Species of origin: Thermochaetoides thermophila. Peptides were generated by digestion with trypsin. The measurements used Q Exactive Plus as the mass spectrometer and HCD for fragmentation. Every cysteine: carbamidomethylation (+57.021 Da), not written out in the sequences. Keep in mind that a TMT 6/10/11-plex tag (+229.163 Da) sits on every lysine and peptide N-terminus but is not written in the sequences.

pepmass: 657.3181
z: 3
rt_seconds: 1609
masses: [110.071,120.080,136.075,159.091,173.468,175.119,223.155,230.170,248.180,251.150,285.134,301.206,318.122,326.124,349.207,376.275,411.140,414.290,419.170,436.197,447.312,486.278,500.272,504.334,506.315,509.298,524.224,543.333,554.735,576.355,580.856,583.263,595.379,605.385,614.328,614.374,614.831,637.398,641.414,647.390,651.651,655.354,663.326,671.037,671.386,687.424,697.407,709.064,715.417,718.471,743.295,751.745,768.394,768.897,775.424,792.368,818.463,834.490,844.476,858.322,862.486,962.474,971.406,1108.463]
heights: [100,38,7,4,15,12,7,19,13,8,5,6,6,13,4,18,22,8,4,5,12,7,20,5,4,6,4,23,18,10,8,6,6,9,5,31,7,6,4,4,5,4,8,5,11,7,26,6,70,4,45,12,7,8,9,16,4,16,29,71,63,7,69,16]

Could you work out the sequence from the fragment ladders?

Precursor at m/z 657.3181 and 3+, hence neutral mass 1968.932 Da.

y series, C-terminal residue first, counted from water plus a proton (19.018):
y1 175.119: +156.101 = R
y3 436.197: +261.078 = a gap that fits C(+57.02) + T, or M(+15.99) + N (order open)
y4 583.263: +147.066 = F
y5 743.295: +160.032 = C(+57.02)
y6 858.322: +115.027 = D
y7 971.406: +113.084 = L/I
y8 1108.463: +137.057 = H
Step from the final y ion to the whole peptide (MH+): 861.48 = an unread stretch

In the b series, reading runs from the N-terminus and begins at a proton (1.007):
b1 301.206: +300.199 = A with the terminal +229.16
b2 414.290: +113.084 = L/I
b3 543.333: +129.043 = E
b4 614.374: +71.041 = A
b5 715.417: +101.043 = T
b6 862.486: +147.069 = F

Together the steps give ALEATFHLDCF(261.078 Da)R, with each open stretch written as its mass. Each L may be isoleucine.

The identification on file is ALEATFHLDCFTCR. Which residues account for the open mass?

The gap of 261.078 is TC(cam), calculated 261.078.
Total: 1968.939 Da calculated, 1968.932 Da from the precursor.

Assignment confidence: 99%
Identified fragments: 175.119 = y1; 436.197 = y3; 583.263 = y4; 743.295 = y5; 858.322 = y6; 971.406 = y7; 1108.463 = y8; 554.735 = y8^2+; 301.206 = b1; 414.290 = b2; 543.333 = b3; 614.374 = b4; 715.417 = b5; 862.486 = b6; 500.272 = b7^2+; 614.328 = b9^2+; 318.122 = y2-NH3; 419.170 = y3-NH3; 697.407 = b5-H2O; 844.476 = b6-H2O; 687.424 = a5; 834.490 = a6; 223.155 = int. HL-CO; 251.150 = int. HL; 285.134 = int. FH; 110.071 = imm H; 120.080 = imm F; 230.170 = tag ion; 614.831 = b9^2+ iso1